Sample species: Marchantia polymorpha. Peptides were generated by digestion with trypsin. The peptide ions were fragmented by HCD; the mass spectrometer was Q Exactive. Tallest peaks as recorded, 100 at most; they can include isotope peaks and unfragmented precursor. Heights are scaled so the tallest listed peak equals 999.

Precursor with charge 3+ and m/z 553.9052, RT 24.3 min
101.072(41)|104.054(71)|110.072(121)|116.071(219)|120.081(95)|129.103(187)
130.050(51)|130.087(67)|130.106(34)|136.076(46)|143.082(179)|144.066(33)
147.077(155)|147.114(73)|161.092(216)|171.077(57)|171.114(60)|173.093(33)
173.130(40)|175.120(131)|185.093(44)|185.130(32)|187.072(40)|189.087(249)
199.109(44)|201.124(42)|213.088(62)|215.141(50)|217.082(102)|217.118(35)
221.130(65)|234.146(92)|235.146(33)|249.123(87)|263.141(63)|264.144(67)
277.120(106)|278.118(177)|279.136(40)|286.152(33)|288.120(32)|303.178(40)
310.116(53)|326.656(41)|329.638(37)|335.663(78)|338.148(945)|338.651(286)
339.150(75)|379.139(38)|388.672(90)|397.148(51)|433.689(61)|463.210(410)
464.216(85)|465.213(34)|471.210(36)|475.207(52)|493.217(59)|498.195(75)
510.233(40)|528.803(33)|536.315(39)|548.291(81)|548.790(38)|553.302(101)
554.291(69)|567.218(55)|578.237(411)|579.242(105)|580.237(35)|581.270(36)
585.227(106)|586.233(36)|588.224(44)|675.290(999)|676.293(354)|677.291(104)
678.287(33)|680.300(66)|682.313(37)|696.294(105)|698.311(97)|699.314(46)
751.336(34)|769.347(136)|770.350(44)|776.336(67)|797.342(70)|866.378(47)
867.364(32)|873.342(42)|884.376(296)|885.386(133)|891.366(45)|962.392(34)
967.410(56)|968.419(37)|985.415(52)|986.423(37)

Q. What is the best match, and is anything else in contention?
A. {"STGDHSLADTPDC[Carbamidomethyl]QR": "99%"}

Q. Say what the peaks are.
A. 675.290: y5, 338.148: y5(2+), 578.237: y4, 463.210: y3, 676.293: y5 isotope, 884.376: b9, 338.651: y5(2+) isotope, 189.087: b2, 161.092: a2, 769.347: b8, 885.386: b9 isotope, 175.120: y1, 110.072: H immonium, 585.227: b6, 579.242: y4 isotope, 677.291: y5 2nd isotope, 217.082: int. DT, 698.311: b7, 388.672: y6(2+), 464.216: y3 isotope, 498.195: b5, 339.150: y5(2+) 2nd isotope, 776.336: y6, 680.300: b7-H2O, 213.088: int. PD, 433.689: b9-H2O(2+), 171.114: int. TP-CO, 493.217: b10(2+), 171.077: b2-H2O, 967.410: b10-H2O, 567.218: b6-H2O, 310.116: int. GDH, 985.415: b10, 397.148: int. GDHS, 699.314: b7 isotope, 891.366: y7, 185.093: int. PD-CO, 770.350: b8 isotope, 199.109: int. TP, 201.124: int. SL, 101.072: Q immonium, 173.130: int. SL-CO, 303.178: y2, 187.072: int. AD, 968.419: b10-H2O isotope, 986.423: b10 isotope, 329.638: y5-NH3(2+), 586.233: b6 isotope, 751.336: b8-H2O, 286.152: y2-NH3, 185.130: int. LA, 288.120: int. ADT

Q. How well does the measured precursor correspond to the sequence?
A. The m/z should be 553.9058 in theory, so the error is -1.0 ppm.

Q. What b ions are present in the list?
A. b2, b5, b6, b7, b8, b9 and b10.

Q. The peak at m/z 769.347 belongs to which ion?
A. Assignment for m/z 769.347: b8, i.e. the first 8 residues (STGDHSLA), charge 1+.

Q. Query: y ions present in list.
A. y1, y2, y3, y4, y5, y6 and y7.